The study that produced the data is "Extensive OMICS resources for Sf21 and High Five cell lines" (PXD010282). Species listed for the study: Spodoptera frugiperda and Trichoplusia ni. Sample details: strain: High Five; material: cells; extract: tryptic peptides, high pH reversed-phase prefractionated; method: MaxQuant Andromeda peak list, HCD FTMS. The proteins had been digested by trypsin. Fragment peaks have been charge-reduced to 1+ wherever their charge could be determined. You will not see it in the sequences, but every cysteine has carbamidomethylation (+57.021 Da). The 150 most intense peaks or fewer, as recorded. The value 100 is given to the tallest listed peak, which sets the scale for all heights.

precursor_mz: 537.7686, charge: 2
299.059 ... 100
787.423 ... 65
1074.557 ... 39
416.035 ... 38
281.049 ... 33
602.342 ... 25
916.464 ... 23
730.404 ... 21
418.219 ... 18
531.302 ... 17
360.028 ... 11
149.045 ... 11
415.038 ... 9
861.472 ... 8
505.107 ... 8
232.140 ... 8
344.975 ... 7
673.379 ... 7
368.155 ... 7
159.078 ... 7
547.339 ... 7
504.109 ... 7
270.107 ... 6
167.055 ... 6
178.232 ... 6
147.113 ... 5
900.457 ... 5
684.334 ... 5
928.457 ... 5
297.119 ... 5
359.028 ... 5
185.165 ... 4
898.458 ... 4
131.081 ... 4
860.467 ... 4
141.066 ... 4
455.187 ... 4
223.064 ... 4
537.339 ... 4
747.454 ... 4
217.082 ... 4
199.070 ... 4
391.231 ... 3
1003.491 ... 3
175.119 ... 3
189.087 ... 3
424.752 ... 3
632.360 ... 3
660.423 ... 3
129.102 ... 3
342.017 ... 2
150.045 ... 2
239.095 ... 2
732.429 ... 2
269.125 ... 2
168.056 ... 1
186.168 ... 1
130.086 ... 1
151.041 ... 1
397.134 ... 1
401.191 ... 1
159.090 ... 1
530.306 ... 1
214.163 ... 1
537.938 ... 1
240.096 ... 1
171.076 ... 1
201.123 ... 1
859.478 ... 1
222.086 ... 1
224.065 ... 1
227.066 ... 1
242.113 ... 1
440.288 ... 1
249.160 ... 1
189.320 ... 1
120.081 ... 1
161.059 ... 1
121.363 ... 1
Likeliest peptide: ASEGGAALWGR
Reliability: 0.99
Other candidates: nothing close
Elemental formula: C46H71N15O15; Mass error: -2.6 ppm; Cleavages seen: 10 of 10; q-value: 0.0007
Labelled peaks:
| m/z | ion |
|---|---|
| 175.119 | y1 |
| 232.140 | y2 |
| 418.219 | y3 |
| 531.302 | y4 |
| 602.342 | y5 |
| 673.379 | y6 |
| 730.404 | y7 |
| 787.423 | y8 |
| 916.464 | y9 |
| 1003.491 | y10 |
| 159.078 | b2 |
| 401.191 | y3-NH3 |
| 898.458 | y9-H2O |
| 141.066 | b2-H2O |
| 270.107 | b3-H2O |
| 455.187 | b6-H2O |
| 131.081 | a2 |
| 159.090 | imm(W) |